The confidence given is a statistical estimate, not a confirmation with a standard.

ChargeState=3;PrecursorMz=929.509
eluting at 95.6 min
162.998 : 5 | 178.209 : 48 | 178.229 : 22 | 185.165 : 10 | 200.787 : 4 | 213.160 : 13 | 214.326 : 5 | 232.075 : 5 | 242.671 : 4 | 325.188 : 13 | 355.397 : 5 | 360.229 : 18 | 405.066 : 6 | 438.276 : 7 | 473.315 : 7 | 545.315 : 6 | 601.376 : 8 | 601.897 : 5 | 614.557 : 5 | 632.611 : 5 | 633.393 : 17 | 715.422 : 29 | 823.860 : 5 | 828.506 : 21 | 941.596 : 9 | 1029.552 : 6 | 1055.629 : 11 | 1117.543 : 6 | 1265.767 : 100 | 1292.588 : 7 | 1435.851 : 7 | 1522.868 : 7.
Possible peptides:
* VIFLQGGGC[Carbamidomethyl]GQFSAVPLNLIGLK[GG]AGR (prob. 90%)
Modifications: carbamidomethylation on C9 and a diglycine remnant of ubiquitin on K23
Elemental formula: C125H204N36O34S
Calculated monoisotopic mass: 2785.5061 Da
Bond coverage: 12 of 25
Protein match: Phosphoserine aminotransferase (PSAT1, Q9Y617)
Organism: Homo sapiens
Observed mass: 2785.505 Da
Peak assignments: 185.165 [a2], 213.160 [b2], 325.188 [int. PLN], 360.229 [b3], 473.315 [b4], 545.315 [y4], 601.376 [b5], 633.393 [y11++], 715.422 [b7], 828.506 [y7], 941.596 [y8], 1055.629 [y9], 1117.543 [b11], 1265.767 [y11], 1435.851 [y13]

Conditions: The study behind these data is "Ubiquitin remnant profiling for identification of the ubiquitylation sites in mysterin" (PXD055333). Sampled organism(s): Homo sapiens. The sample: strain: HEK293T; material: cells; genotype: mysterin RING finger mutant (H4014N) overexpression; extract: K-ε-GG ubiquitin remnant peptide enrichment. Protease used: trypsin. Tandem mass spectra were obtained on Orbitrap Fusion Lumos by means of HCD fragmentation.